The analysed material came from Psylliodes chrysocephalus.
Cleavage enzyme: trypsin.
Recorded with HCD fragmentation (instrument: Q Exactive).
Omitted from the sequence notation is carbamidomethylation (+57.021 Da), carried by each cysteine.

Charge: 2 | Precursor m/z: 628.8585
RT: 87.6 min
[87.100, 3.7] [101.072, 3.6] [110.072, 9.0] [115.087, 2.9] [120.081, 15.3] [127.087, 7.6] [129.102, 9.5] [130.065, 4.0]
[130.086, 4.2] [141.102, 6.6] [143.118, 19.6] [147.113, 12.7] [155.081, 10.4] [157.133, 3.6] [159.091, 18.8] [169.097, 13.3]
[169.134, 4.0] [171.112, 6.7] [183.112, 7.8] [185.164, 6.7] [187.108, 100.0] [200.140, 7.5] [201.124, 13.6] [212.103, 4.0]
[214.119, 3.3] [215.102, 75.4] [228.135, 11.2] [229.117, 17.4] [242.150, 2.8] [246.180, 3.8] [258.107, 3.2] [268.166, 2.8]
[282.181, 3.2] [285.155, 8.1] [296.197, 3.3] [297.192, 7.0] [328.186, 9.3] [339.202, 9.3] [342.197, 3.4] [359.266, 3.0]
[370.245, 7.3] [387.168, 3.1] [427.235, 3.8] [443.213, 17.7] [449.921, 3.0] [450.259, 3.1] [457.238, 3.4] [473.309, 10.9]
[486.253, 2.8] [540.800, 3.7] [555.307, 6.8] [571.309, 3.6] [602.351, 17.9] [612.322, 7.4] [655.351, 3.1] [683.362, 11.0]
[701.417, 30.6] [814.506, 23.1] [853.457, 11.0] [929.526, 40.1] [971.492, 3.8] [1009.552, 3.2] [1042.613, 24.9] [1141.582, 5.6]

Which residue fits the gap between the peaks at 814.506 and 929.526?
The residue mass of aspartate (D) is 115.027, which matches the gap of 115.020.

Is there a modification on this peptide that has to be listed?
Negative.

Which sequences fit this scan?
{"DVLDIVENLVK": "99%"}

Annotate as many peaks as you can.
187.11 a2
215.10 b2
929.53 y8
701.42 y6
1042.61 y9
814.51 y7
602.35 y5
443.21 b4
229.12 LD internal
201.12 LD-CO internal
147.11 y1
228.14 NL internal
473.31 y4
129.10 y1-H2O
328.19 b3
200.14 NL-CO internal
130.09 y1-NH3
246.18 y2
359.27 y3

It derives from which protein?
TOG domain-containing protein (PSYICH_LOCUS273, A0A9P0CDB2), residues 298 to 308.

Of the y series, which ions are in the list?
y1, y2, y3, y4, y5, y6, y7, y8 and y9.